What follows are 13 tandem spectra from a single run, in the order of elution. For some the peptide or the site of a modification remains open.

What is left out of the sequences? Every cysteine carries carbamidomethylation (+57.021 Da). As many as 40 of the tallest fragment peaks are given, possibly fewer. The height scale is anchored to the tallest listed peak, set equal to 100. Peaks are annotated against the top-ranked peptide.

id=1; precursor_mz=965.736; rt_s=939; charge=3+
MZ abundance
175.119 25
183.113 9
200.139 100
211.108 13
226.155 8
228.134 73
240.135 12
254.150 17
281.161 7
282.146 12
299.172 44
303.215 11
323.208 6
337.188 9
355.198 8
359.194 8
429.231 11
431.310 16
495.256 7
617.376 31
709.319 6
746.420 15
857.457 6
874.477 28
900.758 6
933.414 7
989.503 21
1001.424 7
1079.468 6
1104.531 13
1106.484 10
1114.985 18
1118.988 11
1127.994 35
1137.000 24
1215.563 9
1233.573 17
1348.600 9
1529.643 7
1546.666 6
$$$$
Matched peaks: 175.119 y1+, 303.215 y2+, 431.310 y3+, 617.376 y5+, 746.420 y6+, 874.477 y7+, 989.503 y8+, 495.256 y8++, 1104.531 y9+, 1233.573 y10+, 1348.600 y11+, 228.134 b2+, 299.172 b3+, 857.457 y7-NH3+, 429.231 y7-NH3++, 1215.563 y10-H2O+, 1546.666 y13-H3PO4+, 211.108 b2-NH3+, 281.161 b3-H2O+, 282.146 b3-NH3+, 254.150 b5-NH3++, 200.139 a2+, 226.155 int KP, 355.198 int PGVT
Proposed sequence: NLAKPGVTS(+79.97)TSDS(+79.97)EDEDDQEGEKKR (prob. 20%); alternatively NLAKPGVTSTS(+79.97)DS(+79.97)EDEDDQEGEKKR (prob. 20%); alternatively NLAKPGVT(+79.97)STSDS(+79.97)EDEDDQEGEKKR (prob. 15%); alternatively NLAKPGVTST(+79.97)SDS(+79.97)EDEDDQEGEKKR (prob. 10%)

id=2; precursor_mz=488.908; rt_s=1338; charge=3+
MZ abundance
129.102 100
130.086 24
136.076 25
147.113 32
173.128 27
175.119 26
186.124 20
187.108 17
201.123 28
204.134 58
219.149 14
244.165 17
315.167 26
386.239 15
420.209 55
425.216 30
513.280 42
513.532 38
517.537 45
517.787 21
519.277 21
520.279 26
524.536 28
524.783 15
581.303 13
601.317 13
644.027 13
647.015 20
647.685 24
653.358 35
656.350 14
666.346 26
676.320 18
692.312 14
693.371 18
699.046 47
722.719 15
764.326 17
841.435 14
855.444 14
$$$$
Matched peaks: 147.113 y1+, 204.134 y2+, 692.312 y6+, 676.320 y12++, 201.123 b2+, 129.102 y1-H2O+, 130.086 y1-NH3+, 186.124 y2-H2O+, 187.108 y2-NH3+, 315.167 y3-H2O+, 173.128 a2+
Proposed sequence: LSTDDLKTEEEGK (prob. 90%)
PTMs: none
Calculated monoisotopic mass: 1463.6991 Da
Intensity explained: 34%
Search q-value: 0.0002
Protein match: Sodium channel regulatory subunit beta-2 (Scn2b, Q56A07)
Residues: 191-203
Organism: Mus musculus

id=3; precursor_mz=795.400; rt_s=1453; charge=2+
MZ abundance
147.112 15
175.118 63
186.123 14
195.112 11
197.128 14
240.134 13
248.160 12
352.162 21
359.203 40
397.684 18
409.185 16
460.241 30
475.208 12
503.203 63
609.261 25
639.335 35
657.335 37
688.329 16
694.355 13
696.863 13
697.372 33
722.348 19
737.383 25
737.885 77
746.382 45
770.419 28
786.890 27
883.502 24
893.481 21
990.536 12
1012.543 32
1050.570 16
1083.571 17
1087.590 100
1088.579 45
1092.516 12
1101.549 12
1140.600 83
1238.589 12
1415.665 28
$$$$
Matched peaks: 175.118 y1+, 893.481 y8+, 990.536 y9+, 1087.590 y10+, 737.885 y13++, 503.203 b4+, 397.684 b7++, 1101.549 b10+, 1415.665 b13+, 475.208 a4+, 786.890 precursor-NH3++
Proposed sequence: DCARPPPPPLQADR (prob. 99%)
PTMs: only the fixed ones
Calculated monoisotopic mass: 1588.7780 Da
Intensity explained: 38%
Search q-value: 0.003
Protein match: HECT domain E3 ubiquitin protein ligase 4 (Hectd4, E9Q2E4)
Residues: 2344-2357
Organism: Mus musculus

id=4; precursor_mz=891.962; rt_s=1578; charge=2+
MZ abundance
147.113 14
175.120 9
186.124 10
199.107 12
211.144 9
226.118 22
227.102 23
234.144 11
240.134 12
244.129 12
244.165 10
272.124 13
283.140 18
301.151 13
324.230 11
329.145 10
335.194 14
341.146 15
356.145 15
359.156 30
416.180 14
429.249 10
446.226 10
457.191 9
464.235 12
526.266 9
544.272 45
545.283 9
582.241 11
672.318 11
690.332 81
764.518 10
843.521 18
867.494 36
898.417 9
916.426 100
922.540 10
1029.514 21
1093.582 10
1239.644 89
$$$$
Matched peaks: 147.113 y1+, 234.144 y2+, 335.194 y3+, 464.235 y4+, 690.332 y6+, 916.426 y8+, 1029.514 y9+, 1239.644 y11+, 244.129 b2+, 359.156 b3+, 416.180 b4+, 544.272 b5+, 867.494 b8+, 1093.582 b10+, 446.226 y4-H2O+, 672.318 y6-H2O+, 898.417 y8-H2O+, 226.118 b2-H2O+, 227.102 b2-NH3+, 341.146 b3-H2O+, 526.266 b5-H2O+, 186.124 int GK, 211.144 int PL, 301.151 int KDG, 324.230 int PLL, 356.145 int EPE, 429.249 int KDGK, 457.191 int PEET, 582.241 int PEPEE
Proposed sequence: DKDGKPLLPEPEETSK (prob. 99%)
PTMs: none
Calculated monoisotopic mass: 1781.9047 Da
Intensity explained: 84%
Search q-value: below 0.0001
Protein match: Calpastatin (Cast, P51125)
Residues: 426-441
Organism: Mus musculus

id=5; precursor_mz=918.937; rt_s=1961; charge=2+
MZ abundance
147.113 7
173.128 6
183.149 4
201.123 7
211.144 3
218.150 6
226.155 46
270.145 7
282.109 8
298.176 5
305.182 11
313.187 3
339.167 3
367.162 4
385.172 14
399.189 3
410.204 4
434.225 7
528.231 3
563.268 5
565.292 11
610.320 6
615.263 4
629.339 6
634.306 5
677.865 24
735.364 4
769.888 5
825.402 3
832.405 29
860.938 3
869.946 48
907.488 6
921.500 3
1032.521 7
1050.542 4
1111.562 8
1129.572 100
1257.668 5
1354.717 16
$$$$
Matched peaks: 147.113 y1+, 218.150 y2+, 305.182 y3+, 434.225 y4+, 563.268 y5+, 634.306 y6+, 832.405 y8+, 1032.521 y10+, 1129.572 y11+, 565.292 y11++, 1257.668 y12+, 629.339 y12++, 1354.717 y13+, 677.865 y13++, 201.123 b2+, 1111.562 y11-H2O+, 769.888 y15-H3PO4++, 270.145 b3-H3PO4+, 385.172 b4-H3PO4+, 610.320 b6-H3PO4+, 907.488 b9-H3PO4+, 173.128 a2+, 869.946 precursor-H3PO4++, 183.149 int PL-CO, 211.144 int PL, 226.155 int PK, 298.176 int PLS, 399.189 int PTAE, 528.231 int PTAEE, 615.263 int PTAEES
Proposed sequence: SLS(+79.97)DPKPLSPTAEESAK (prob. 98%)
PTMs: phosphorylation on S3
Calculated monoisotopic mass: 1835.8554 Da
Intensity explained: 91%
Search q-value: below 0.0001
Protein match: Protein bassoon (Bsn, O88737)
Residues: 2858-2874
Organism: Mus musculus

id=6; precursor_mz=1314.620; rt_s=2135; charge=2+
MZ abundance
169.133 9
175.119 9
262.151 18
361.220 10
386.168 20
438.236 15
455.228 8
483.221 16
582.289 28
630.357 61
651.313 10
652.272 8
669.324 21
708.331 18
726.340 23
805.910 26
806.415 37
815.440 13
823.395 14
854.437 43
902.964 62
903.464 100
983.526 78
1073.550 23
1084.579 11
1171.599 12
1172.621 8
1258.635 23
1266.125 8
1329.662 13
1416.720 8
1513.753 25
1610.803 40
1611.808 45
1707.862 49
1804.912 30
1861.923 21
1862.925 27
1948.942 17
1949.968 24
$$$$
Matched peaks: 175.119 y1+, 262.151 y2+, 361.220 y3+, 630.357 y6+, 815.440 y8+, 983.526 y10+, 1084.579 y11+, 1171.599 y12+, 1258.635 y13+, 1329.662 y14+, 1416.720 y15+, 1513.753 y16+, 1610.803 y17+, 805.910 y17++, 1707.862 y18+, 854.437 y18++, 1804.912 y19+, 902.964 y19++, 1861.923 y20+, 1948.942 y21+, 386.168 b5-H3PO4+, 483.221 b6-H3PO4+, 582.289 b7-H3PO4+, 669.324 b8-H3PO4+, 726.340 b9-H3PO4+, 823.395 b10-H3PO4+, 438.236 int PVSGP, 806.415 y17++ iso1, 903.464 y19++ iso1, 1611.808 y17+ iso1, 1862.925 y20+ iso1
Proposed sequence: SSGAT(+79.97)PVSGPPPPSASSTPAGQPTAVSR (prob. 70%); alternatively S(+79.97)SGATPVSGPPPPSASSTPAGQPTAVSR (prob. 20%); alternatively SS(+79.97)GATPVSGPPPPSASSTPAGQPTAVSR (prob. 5%)
Protein match: SRC kinase signaling inhibitor 1 (Srcin1, Q9QWI6)
Residues: 687-714
Organism: Mus musculus

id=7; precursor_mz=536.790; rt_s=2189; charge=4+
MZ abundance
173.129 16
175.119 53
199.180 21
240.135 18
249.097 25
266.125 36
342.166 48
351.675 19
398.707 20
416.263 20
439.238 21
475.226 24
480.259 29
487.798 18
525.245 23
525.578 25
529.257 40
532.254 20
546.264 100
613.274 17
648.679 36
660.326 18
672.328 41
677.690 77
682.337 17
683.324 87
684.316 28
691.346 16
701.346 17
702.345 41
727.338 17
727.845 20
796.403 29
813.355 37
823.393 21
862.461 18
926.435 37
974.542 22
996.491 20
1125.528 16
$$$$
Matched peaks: 175.119 y1+, 416.263 y4+, 660.326 y6+, 823.393 y7+, 529.257 y9++, 648.679 y17+++, 677.690 y18+++, 173.129 a2+
Proposed sequence: LSALRPVVNHPHYEDAGLR (prob. 90%)
PTMs: none
Calculated monoisotopic mass: 2143.1287 Da
Intensity explained: 23%
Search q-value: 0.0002
Protein match: Protein C-mannosyl-transferase DPY19L1 (Dpy19l1, A6X919)
Residues: 635-653
Organism: Mus musculus
Likely interfering peptide: HQAFEAELHANADR, charge 3, m/z 536.92; its peaks: 266.125 b2+, 475.226 y4+, 546.264 y5+, 613.274 b5+, 683.324 y6+, 796.403 y7+, 813.355 b7+, 926.435 b8+, 996.491 y9+, 1125.528 y10+

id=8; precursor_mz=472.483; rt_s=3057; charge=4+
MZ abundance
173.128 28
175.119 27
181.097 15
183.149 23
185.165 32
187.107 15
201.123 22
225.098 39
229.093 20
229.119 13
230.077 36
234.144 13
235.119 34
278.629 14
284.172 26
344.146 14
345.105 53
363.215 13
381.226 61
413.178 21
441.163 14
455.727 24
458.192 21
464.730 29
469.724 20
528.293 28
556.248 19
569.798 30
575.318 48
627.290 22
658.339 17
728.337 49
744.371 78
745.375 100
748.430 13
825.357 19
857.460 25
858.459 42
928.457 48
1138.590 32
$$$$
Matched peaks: 234.144 y2+, 575.318 y5+, 825.357 b6+, 413.178 b6++, 469.724 b7++
Proposed sequence: KDHEEWICTINNISK (prob. 90%)
PTMs: only the fixed ones
Calculated monoisotopic mass: 1885.8992 Da
Intensity explained: 10%
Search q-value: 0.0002
Protein match: DCC-interacting protein 13-alpha (Appl1, Q8K3H0)
Residues: 361-375
Organism: Mus musculus
Likely interfering peptide: VISHPTLPISITAHEDR, charge 4, m/z 472.26; its peaks: 175.119 y1+, 556.248 y4+, 627.290 y5+, 728.337 y6+, 928.457 y8+, 1138.590 y10+

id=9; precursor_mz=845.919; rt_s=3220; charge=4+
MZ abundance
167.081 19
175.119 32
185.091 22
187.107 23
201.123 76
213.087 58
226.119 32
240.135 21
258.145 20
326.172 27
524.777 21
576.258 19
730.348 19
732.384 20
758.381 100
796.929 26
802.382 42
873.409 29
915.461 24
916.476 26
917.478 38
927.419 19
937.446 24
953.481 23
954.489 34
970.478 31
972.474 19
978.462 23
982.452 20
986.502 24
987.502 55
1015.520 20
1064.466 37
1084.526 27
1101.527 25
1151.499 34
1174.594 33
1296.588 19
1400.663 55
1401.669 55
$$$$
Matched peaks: 758.381 y6+, 873.409 y7+, 972.474 y8+, 1101.527 y9+, 1400.663 y12+, 970.478 b8+, 1084.526 b9+, 1296.588 b11+, 258.145 y2-H2O+, 201.123 a2+, 326.172 int PDI, 1401.669 y12+ iso1
Proposed sequence: DINKLEEQNPDIVSEKQPTTEVDPTHFEK (prob. 90%)
PTMs: none
Calculated monoisotopic mass: 3379.6420 Da
Intensity explained: 38%
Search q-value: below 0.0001
Protein match: Tyrosine-protein kinase JAK1 (Jak1, P52332)
Residues: 843-871
Organism: Mus musculus

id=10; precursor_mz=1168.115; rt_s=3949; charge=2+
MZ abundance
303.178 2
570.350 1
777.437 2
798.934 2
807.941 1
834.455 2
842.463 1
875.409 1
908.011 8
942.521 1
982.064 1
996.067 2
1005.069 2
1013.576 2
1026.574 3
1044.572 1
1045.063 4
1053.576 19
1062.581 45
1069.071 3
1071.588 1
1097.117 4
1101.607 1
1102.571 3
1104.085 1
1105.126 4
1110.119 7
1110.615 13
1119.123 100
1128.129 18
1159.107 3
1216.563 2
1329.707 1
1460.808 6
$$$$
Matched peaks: 570.350 y5+, 1460.808 y14+, 908.011 y17++, 1104.085 y21++, 875.409 b8+, 1045.063 b20++, 1102.571 b21++, 942.521 y18-H3PO4++, 1026.574 y20-H3PO4++, 777.437 b8-H3PO4+, 798.934 b16-H3PO4++, 834.455 b17-H3PO4++, 996.067 b20-H3PO4++, 1053.576 b21-H3PO4++, 1119.123 precursor-H3PO4++, 1159.107 precursor-H2O++
Proposed sequence: KGPAS(+79.97)PTRPAAPRPTEAPLLDL (prob. 90%)
PTMs: phosphorylation on S5
Calculated monoisotopic mass: 2334.2097 Da
Intensity explained: 60%
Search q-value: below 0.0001
Protein match: Isoform 6 of Dynamin-1 (Dnm1, P39053-6)
Residues: 843-864
Organism: Mus musculus

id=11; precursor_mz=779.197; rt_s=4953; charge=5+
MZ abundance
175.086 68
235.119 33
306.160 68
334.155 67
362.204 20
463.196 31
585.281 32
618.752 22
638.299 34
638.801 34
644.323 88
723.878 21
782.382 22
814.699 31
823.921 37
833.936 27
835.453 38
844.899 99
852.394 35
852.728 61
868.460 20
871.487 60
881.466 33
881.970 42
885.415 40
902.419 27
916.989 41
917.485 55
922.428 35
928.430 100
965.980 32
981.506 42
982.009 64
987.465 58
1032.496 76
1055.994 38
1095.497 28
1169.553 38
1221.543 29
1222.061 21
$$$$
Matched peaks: 362.204 y3+, 871.487 y8+, 965.980 y18++, 644.323 y18+++, 881.466 b16++, 916.989 b17++, 981.506 b18++, 868.460 y17-H3PO4++, 881.970 b16++ iso1, 917.485 b17++ iso1, 982.009 b18++ iso1
Proposed sequence: TTIPHALLTWRPTSGEAEPPS(+79.97)PSAVSEKPLDAISQK (prob. 35%); alternatively TTIPHALLTWRPTSGEAEPPSPSAVS(+79.97)EKPLDAISQK (prob. 15%); alternatively TTIPHALLTWRPTSGEAEPPSPS(+79.97)AVSEKPLDAISQK (prob. 10%)

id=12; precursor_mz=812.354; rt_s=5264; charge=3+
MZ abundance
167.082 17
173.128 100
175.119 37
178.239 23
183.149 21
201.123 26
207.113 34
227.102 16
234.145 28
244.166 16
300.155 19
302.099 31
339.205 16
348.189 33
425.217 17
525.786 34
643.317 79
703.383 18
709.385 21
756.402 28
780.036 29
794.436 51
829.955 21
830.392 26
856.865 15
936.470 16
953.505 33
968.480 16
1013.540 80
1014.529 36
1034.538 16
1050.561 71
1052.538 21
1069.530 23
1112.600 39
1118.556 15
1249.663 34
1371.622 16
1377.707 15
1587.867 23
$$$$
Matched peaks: 234.145 y2+, 348.189 y3+, 709.385 y6+, 953.505 y8+, 1050.561 y9+, 525.786 y9++, 936.470 y8-NH3+, 830.392 b7-H3PO4+, 207.113 a2+, 703.383 int PPFTFL
Proposed sequence: FSEHFS(+79.97)IHCCPPFTFLNSK (prob. 55%); alternatively FS(+79.97)EHFSIHCCPPFTFLNSK (prob. 35%)
Protein match: Myelin-associated oligodendrocyte basic protein (Mobp, Q9D2P8)
Residues: 18-36
Organism: Mus musculus

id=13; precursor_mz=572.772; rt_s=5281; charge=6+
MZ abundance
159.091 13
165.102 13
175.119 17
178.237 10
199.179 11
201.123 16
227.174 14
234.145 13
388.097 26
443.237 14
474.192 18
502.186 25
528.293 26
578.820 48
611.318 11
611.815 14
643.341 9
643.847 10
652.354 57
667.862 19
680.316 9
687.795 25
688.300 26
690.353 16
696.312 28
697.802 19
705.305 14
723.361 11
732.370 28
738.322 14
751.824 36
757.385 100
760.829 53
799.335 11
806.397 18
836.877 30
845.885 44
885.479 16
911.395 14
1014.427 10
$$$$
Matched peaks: 175.119 y1+, 757.385 y6+, 885.479 y7+, 528.293 y9++, 578.820 y10++, 652.354 y11++, 732.370 y12++, 760.829 b13++, 845.885 b15++, 911.395 b16++, 643.847 y11-NH3++, 723.361 y12-H2O++, 687.795 b12-H2O++, 751.824 b13-H2O++, 836.877 b15-H2O++, 159.091 immonium W, 688.300 b12-H2O++ iso1
Proposed sequence: EGSSHNWQHITDQIGMFCFTGLKPEQVER (prob. 90%)
PTMs: only the fixed ones
Calculated monoisotopic mass: 3430.5823 Da
Intensity explained: 61%
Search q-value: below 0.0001
Protein match: Aspartate aminotransferase, mitochondrial (Got2, P05202)
Residues: 365-393
Organism: Mus musculus

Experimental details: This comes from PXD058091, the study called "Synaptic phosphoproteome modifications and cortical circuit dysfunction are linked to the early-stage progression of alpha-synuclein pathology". Biological source: Mus musculus. Recorded for this sample: strain: C57; material: sensorimotor cortex homogenate; treatment: alpha-synuclein preformed fibrils; time: 3 months post-injection; extract: phosphopeptide enrichment (PolyMAC). Digestion of the proteins employed trypsin. Measured on Orbitrap Fusion Lumos (HCD).